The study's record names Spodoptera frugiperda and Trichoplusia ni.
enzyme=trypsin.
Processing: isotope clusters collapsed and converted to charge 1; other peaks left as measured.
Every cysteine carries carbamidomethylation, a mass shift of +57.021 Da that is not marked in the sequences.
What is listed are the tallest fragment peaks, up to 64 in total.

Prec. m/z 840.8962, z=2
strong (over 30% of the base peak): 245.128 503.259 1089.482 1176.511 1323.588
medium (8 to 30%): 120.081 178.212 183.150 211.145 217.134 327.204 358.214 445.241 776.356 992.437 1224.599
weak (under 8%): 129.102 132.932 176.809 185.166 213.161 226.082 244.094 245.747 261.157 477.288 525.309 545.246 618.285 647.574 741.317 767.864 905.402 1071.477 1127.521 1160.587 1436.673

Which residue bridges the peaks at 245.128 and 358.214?
Gap of 113.086 observed, consistent with residue mass 113.084 for leucine or isoleucine (L/I).

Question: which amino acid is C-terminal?
Lysine, written K.

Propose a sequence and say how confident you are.
FPIFSPSESADGGQNK [confident, 99%]

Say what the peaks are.
imm F (120.081), y1-H2O (129.102), internal-PI-CO (183.150), internal-PI (211.145), a2 (217.134), internal-ADG (244.094), b2 (245.128), y2 (261.157), b3 (358.214), y5 (503.259), y11(2+) (545.246), y6 (618.285), y8 (776.356), y9 (905.402), y10 (992.437), y11-H2O (1071.477), y11 (1089.482), y12 (1176.511), y13 (1323.588), y14 (1436.673)

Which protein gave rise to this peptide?
1-phosphatidylinositol 3-phosphate 5-kinase (LOC113498225, A0A7E5W020, Trichoplusia ni), residues 34 to 49.

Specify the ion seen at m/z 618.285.
The ion observed at m/z 618.285 is y6. It represents the last 6 residues (DGGQNK), charge 1+.

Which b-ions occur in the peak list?
b2 and b3.

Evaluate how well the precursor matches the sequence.
With a calculated m/z of 840.8968, the error comes to -0.8 ppm.